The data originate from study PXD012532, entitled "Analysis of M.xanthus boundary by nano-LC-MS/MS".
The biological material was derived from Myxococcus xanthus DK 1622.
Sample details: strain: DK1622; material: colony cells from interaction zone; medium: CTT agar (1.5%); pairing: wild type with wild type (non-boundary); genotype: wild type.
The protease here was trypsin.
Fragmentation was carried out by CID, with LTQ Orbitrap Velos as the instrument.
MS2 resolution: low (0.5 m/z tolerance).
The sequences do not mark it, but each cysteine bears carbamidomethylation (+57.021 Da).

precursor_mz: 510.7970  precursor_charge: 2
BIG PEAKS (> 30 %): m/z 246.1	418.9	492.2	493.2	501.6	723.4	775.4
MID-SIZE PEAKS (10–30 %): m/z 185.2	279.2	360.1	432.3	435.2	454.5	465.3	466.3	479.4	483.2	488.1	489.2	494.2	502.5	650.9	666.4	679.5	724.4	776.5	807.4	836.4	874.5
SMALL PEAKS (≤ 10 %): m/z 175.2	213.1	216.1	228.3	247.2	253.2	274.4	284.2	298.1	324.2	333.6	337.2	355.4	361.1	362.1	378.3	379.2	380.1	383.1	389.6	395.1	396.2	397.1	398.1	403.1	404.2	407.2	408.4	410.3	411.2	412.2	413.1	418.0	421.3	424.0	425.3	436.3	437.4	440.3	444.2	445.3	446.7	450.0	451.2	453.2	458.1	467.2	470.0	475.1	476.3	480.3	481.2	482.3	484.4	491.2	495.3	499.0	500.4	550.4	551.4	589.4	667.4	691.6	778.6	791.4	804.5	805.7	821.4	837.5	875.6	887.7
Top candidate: LALGPHGEVK
P(correct): 99%
Formula: C46H77N13O13
Theoretical neutral mass: 1019.5764 Da
Mass error: +3.0 ppm
Cleavages seen: 7 of 9
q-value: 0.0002
Source protein: Serine/threonine protein kinase (MXAN_1892, Q1DB36)
Location: 184-193
Observed mass: 1019.579 Da
Stretches of unproven order: P5-H6, G7-E8
Peak annotations: b2 at 185.2, y2 at 246.1, b3 at 298.1, b4-H2O at 337.2, y8++ at 418.9, y4 at 432.3, y9++ at 454.5, p-H2O++ at 501.6, b6 at 589.4, y6 at 666.4, y6 isotope at 667.4, y7 at 723.4, y7 isotope at 724.4, b8 at 775.4, b8 isotope at 776.5, y8 at 836.4, y8 isotope at 837.5, b9 at 874.5, b9 isotope at 875.6